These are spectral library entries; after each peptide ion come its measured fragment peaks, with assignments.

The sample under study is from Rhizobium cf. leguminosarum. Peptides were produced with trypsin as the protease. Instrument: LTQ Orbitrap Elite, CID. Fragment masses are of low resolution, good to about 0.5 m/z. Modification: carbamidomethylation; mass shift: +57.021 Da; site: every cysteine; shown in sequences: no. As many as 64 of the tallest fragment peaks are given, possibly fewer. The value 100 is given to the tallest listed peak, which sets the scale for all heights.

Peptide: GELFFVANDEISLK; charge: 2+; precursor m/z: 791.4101
-----
261.0;7
299.9;10 (b3)
347.1;29 (y3)
447.1;9 (b4)
460.2;8 (y4)
463.0;6
566.2;8 (a5)
576.1;9 (b5-H2O)
594.3;21 (b5)
641.6;14
642.2;7 (y11²⁺)
642.9;8
665.3;14 (a6)
666.3;8
670.8;11
675.3;11 (b6-H2O)
690.2;6
693.3;42 (b6)
694.2;35
698.2;6
698.8;14 (y12²⁺)
704.4;11 (y6)
720.9;6
736.4;8 (a7)
764.3;21 (b7)
765.3;16
774.4;11
782.9;9
818.3;45 (y7)
819.3;28 (y7 M+1)
834.4;6
861.4;6 (b8-NH3)
889.4;100 (y8)
890.3;66 (y8 M+1)
891.4;19
944.4;7
944.7;6
987.5;7
988.5;47 (y9)
989.5;39
990.4;12
1037.4;7
1038.2;7
1073.3;13
1123.4;10
1135.5;50 (y10)
1136.5;51
1137.4;16
1137.7;8
1183.4;8
1217.4;8 (b11-H2O)
1218.5;21 (b11-NH3)
1219.5;10 (b11-NH3 M+1)
1235.5;33 (b11)
1236.5;20 (b11 M+1)
1237.3;9
1237.6;8
1282.6;12 (y11)
1283.7;9 (y11 M+1)
1322.7;7 (b12)
1418.5;9 (b13-NH3)
1435.7;8 (b13)
1436.8;8 (b13 M+1)
1437.7;10
-----
P(correct): 0.99

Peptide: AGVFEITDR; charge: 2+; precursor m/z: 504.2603
-----
174.9;14 (y1)
182.9;9
198.9;3
221.0;3
227.0;4
228.0;21 (b3)
247.0;4
277.0;7
284.0;3
288.0;36
290.0;15 (y2)
330.0;3
338.9;6
347.0;21 (a4)
348.0;8
357.1;3 (b4-H2O)
375.0;15 (b4)
376.0;5 (b4 M+1)
390.0;4
390.6;19 (y6²⁺)
391.0;53 (y3)
392.1;5 (y3 M+1)
402.9;6
416.1;4
430.2;4
433.1;3
440.2;26 (y7²⁺)
451.1;5
452.1;3
459.2;4
460.1;6
469.1;8
473.3;4
476.0;11
486.2;24 (b5-H2O or y4-H2O)
487.1;15
488.2;7
489.3;4
494.7;12
495.2;44 (precursor-H2O²⁺)
539.2;4
589.2;4 (a6)
599.2;6 (b6-H2O)
615.3;4 (y5-H2O)
617.2;22 (b6)
618.3;5 (b6 M+1)
633.2;57 (y5)
634.2;15 (y5 M+1)
651.2;6
652.3;6
659.3;3
664.1;4
674.2;6
675.1;5
694.3;4
718.3;7 (b7)
719.3;3 (b7 M+1)
723.3;4
759.4;5
780.3;100 (y6)
781.3;43 (y6 M+1)
782.2;5
804.4;9
805.5;3
-----
P(correct): 0.99

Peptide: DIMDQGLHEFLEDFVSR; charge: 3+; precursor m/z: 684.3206
-----
200.9;5
228.8;6
261.9;5
361.1;8 (y3)
481.6;3
508.2;8 (y4)
520.0;4
579.6;7
580.1;8
593.6;7
608.2;17
608.4;15 (y15³⁺)
617.7;67
623.2;19 (y5)
624.0;3 (y5 M+1)
636.1;7
636.7;3
639.7;10 (y10²⁺)
640.2;12
640.6;4
641.5;5
645.2;4
645.9;10
650.2;22 (b11²⁺)
650.6;11
657.2;3
658.4;4
672.5;6
672.8;7
696.8;3
713.8;5
714.7;8 (b12²⁺)
715.2;7
716.7;4
724.8;8 (y12²⁺)
725.3;6
752.3;22 (y6)
753.3;9 (y6 M+1)
763.3;5
772.3;17 (b13²⁺)
772.7;6
773.3;7
779.7;4
780.3;4
781.3;4
788.6;3
788.9;8 (y13²⁺)
799.1;8
836.6;4
845.8;12 (b14²⁺)
846.3;38
846.7;25 (y14²⁺)
853.9;4
865.4;8 (y7)
895.3;15
895.8;17 (b15²⁺)
902.8;9
903.3;10 (y15-NH3²⁺ or y15-H2O²⁺)
911.8;100 (y15²⁺)
912.2;94
925.9;10
938.7;7
1186.5;10 (b10)
1187.4;3 (b10 M+1)
-----
P(correct): 0.99

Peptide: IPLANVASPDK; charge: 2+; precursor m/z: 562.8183
-----
183.0;2
211.0;3 (b2)
282.0;1
299.0;2
324.1;2 (b3)
359.0;6 (y3)
367.0;2
372.9;1
395.1;2 (b4)
396.1;2
430.1;3
442.2;2
446.1;11 (y4)
447.1;1 (y4 M+1)
454.1;2
457.6;1
478.1;1
483.1;3
497.2;2
497.6;3
506.2;100 (y10²⁺)
506.7;52
509.2;2
517.2;9 (y5)
518.3;2 (y5 M+1)
521.4;1
535.7;3
540.3;2
544.1;2
545.3;2
549.2;2
551.3;2
553.2;3
553.8;7 (precursor-H2O²⁺)
554.2;3
554.4;3
566.5;1
588.2;2
591.1;2
600.3;3
608.2;2
608.5;2
609.4;1
616.2;2
629.7;1
662.4;3 (b7-NH3)
679.4;4 (b7)
711.4;3
713.1;1
730.3;11 (y7)
731.4;4 (y7 M+1)
748.4;2 (b8-H2O)
749.5;3 (b8-NH3)
766.3;2
801.4;17 (y8)
802.4;5 (y8 M+1)
808.4;2
852.3;1
914.5;14 (y9)
915.5;9 (y9 M+1)
978.5;4 (b10)
979.5;2 (b10 M+1)
1011.5;11 (y10)
1012.5;4 (y10 M+1)
-----
P(correct): 0.99

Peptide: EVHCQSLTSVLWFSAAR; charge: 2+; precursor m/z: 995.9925
-----
498.1;20 (a4)
551.2;29 (y5)
661.2;19
737.3;26 (y6)
743.1;21
760.3;17
800.1;17
836.2;28 (b7-H2O)
850.3;45 (y7)
852.8;17
857.3;31
877.8;22
881.8;100 (y15²⁺)
882.3;36
889.2;29
897.2;21
931.3;20 (y16²⁺ or y8-H2O)
937.4;22
943.3;68
955.2;19 (b8)
963.8;18
968.4;19
969.2;34
977.3;66
977.9;75
978.3;69
978.9;22
979.2;19
983.4;25
986.4;48
986.9;40 (precursor-H2O²⁺)
1003.4;42
1004.3;53
1005.3;20
1014.8;29
1036.4;47 (y9)
1071.5;17
1094.0;23
1111.4;20
1123.4;28 (b10-H2O)
1132.4;39
1137.4;53 (y10)
1145.3;18
1213.4;19
1236.5;22 (b11-H2O)
1248.4;17
1250.5;22 (y11)
1254.5;22 (b11)
1273.5;22
1274.2;17
1274.5;26
1288.9;17
1337.6;41 (y12)
1343.5;25
1343.6;22
1362.4;19
1363.4;20
1430.6;23
1440.6;24 (b12)
1465.6;19 (y13)
1492.6;21
1625.6;38 (y14)
1772.7;22
1773.5;18
-----
P(correct): 0.99